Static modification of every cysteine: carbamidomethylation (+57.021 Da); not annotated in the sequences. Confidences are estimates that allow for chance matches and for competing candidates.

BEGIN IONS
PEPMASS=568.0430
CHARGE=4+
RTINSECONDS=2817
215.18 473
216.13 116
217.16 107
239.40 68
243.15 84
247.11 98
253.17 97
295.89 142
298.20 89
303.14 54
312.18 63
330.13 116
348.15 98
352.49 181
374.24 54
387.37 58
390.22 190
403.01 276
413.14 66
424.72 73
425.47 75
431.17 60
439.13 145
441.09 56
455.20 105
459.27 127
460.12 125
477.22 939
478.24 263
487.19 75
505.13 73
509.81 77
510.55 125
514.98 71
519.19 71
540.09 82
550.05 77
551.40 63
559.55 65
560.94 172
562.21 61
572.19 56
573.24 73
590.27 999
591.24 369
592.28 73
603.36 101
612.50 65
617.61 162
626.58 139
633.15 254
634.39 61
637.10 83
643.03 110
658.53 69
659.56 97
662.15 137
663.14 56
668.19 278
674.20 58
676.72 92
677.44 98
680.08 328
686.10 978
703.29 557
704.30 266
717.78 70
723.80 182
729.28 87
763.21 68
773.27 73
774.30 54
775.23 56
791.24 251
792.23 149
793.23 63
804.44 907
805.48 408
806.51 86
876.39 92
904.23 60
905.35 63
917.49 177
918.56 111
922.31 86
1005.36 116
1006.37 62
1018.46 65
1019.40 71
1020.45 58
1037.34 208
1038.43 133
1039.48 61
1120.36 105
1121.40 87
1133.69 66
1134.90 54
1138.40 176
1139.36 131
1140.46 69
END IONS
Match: TLEDRNFEMDTLTLLSSKR, 0.99
Modified residues: none | Elemental formula: C96H161N27O34S | Calculated mass: 2268.1420 Da | Mass error: +0.4 ppm | Matched intensity: 48% | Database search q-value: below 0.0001 | Protein: Aspartate-semialdehyde dehydrogenase (asd, Q04797) | Neutral mass: 2268.143 Da | Stretches of unproven order: T1-L2, E3-N6, K18-R19
Assigned peaks: 215.18 -> b2; 303.14 -> y2; 390.22 -> y3; 431.17 -> a4; 477.22 -> y4; 478.24 -> y4+i; 509.81 -> y9^2; 573.24 -> y5-17; 590.27 -> y5; 591.24 -> y5+i; 676.72 -> b11^2; 686.10 -> y17^3; 703.29 -> y6; 704.30 -> y6+i; 729.28 -> b6; 804.44 -> y7; 805.48 -> y7+i; 876.39 -> b7; 917.49 -> y8; 918.56 -> y8+i; 1005.36 -> b8; 1006.37 -> b8+i; 1133.69 -> y10

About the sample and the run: The specimen is from Bacillus subtilis subsp. subtilis NCIB 3610 = ATCC 6051 = DSM 10. Proteolytic enzyme: trypsin. The method of fragmentation was HCD. The fragment scans are low resolution (about ±0.5 m/z).